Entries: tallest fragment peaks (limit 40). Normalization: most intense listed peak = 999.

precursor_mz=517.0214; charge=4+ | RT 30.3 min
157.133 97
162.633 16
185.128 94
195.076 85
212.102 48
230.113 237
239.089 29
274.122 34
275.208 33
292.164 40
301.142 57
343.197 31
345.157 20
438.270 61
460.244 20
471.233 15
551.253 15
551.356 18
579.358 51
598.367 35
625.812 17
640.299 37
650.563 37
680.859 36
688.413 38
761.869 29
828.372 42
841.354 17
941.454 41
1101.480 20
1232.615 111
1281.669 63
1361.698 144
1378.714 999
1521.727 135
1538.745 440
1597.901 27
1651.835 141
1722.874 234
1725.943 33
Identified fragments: 157.133 is int IA-CO; 185.128 is int IA; 212.102 is b2-H2O; 230.113 is b2; 274.122 is int LC(+57.02); 275.208 is y2; 292.164 is int YK; 343.197 is b3; 345.157 is int ALC(+57.02); 438.270 is y3; 460.244 is y11^3; 551.356 is y4; 680.859 is y11-H2O^2; 688.413 is y5; 1281.669 is y10; 1361.698 is y11-NH3; 1378.714 is y11; 1521.727 is y12-NH3; 1538.745 is y12; 1651.835 is y13; 1722.874 is y14
Leading candidate: TQIALC(+57.02)PNNHEVHIYKK (99%)
Mods: carbamidomethylation on C6 | Calculated monoisotopic mass: 2064.0575 Da | Precursor mass error: -0.5 ppm | Bonds covered: 10 of 16 | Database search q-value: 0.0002 | Neutral mass: 2064.056 Da | Order not shown by the fragments: T1-Q2, N8-V12

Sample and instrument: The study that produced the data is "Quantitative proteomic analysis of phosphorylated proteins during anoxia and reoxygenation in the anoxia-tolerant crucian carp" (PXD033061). Species sampled: Carassius carassius. Recorded for this sample: material: brain; extract: phosphopeptides (TiO2 enrichment). Digestion of the proteins employed trypsin. The instrument used was Q Exactive.